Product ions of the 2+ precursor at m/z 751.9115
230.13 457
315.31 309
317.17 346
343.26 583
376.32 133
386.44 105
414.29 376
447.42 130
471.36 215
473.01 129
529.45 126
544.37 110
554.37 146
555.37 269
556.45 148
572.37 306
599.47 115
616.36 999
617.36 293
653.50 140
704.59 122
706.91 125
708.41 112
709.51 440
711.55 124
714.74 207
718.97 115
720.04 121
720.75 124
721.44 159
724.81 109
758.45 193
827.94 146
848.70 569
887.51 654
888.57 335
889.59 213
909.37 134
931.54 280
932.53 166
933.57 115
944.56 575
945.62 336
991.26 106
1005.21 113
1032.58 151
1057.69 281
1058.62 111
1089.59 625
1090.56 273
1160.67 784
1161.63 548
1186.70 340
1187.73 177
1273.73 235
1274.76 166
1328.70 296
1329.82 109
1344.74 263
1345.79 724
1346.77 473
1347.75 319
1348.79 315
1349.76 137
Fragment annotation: 317.17: y3, 616.36: y6, 931.54: y8, 1032.58: y9, 1089.59: y10, 1160.67: y11, 343.26: b1, 414.29: b2, 471.36: b3, 572.37: b4, 758.45: b5, 887.51: b6, 944.56: b7, 1057.69: b8, 1186.70: b9, 1328.70: b11, 554.37: b4-18, 555.37: b4-17, 315.31: a1, 386.44: a2, 544.37: a4, 617.36: y6 13C, 888.57: b6 13C, 932.53: y8 13C, 945.62: b7 13C, 1058.62: b8 13C, 1090.56: y10 13C, 1161.63: y11 13C, 1187.73: b9 13C, 1329.82: b11 13C
Peptide call: (tmt)-LAGTWEGIEAAR
Match probability: 99%
Calculated mass: 1501.8092 Da
Precursor mass error: -0.5 ppm
Explained intensity: 59%
Bond coverage: 10 of 11
Protein match: Transaldolase (PECAL_1P19040, A0A8J2S7B9)
Location: 167-178
Species: Pelagomonas calceolata
Neutral mass: 1501.808 Da
Order not shown by the fragments: none

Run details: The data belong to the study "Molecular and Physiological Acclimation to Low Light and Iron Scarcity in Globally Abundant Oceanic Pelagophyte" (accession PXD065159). Source organism: Pelagomonas calceolata. Conditions of this sample: strain: CCMP1756; material: cells; medium: Aquil synthetic seawater; mixed conditions: iron replete, deplete and resupply at high and low light, day and night, plus pooled reference; fraction: 9. The protein sample was treated with trypsin for digestion. Note that the data were acquired on LTQ Orbitrap Velos with CID fragmentation. The fragment scans are low resolution (about ±0.5 m/z).